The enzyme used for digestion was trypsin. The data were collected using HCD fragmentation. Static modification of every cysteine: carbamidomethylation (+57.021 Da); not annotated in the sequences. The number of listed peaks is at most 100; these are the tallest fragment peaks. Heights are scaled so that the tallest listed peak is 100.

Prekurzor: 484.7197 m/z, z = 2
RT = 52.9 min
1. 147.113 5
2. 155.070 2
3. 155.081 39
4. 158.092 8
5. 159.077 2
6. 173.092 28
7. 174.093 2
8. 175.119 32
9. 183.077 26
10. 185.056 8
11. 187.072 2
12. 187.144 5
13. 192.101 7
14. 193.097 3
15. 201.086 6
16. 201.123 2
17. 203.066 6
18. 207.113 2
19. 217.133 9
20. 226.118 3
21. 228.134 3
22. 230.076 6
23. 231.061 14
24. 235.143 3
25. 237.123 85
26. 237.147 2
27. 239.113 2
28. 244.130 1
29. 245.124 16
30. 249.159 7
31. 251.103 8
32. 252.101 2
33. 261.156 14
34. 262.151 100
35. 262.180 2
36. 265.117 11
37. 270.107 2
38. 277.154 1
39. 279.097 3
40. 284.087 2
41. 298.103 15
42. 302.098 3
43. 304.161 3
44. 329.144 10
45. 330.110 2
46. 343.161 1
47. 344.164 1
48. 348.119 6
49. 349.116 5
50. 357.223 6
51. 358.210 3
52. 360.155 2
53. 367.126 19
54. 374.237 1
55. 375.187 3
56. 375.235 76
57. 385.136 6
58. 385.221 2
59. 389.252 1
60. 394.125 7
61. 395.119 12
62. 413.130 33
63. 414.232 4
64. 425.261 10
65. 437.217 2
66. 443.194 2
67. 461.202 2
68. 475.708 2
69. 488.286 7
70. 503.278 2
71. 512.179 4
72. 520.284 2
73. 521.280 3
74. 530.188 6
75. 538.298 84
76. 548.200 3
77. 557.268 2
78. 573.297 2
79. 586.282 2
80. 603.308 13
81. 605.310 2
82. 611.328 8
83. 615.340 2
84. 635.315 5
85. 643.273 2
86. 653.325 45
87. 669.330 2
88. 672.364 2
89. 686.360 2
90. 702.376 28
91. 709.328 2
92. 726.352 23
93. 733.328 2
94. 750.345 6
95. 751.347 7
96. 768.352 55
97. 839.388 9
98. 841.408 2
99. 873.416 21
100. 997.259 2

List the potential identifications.
1) EADDYISR (99%)

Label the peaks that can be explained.
mz,ion
158.092,y1-NH3+
159.077,internal AD-CO
173.092,a2+
175.119,y1+
183.077,b2-H2O+
187.072,internal AD
201.086,b2+
201.123,internal IS
203.066,internal DD-CO
231.061,internal DD
245.124,y2-NH3+
249.159,internal YI-CO
251.103,internal DY-CO
262.151,y2+
277.154,internal YI
279.097,internal DY
298.103,b3-H2O+
302.098,internal ADD
357.223,y3-H2O+
358.210,y3-NH3+
375.235,y3+
394.125,internal DDY
413.130,b4-H2O+
520.284,y4-H2O+
538.298,y4+
635.315,y5-H2O+
653.325,y5+
750.345,y6-H2O+
768.352,y6+
839.388,y7+

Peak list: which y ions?
y1, y2, y3, y4, y5, y6 and y7.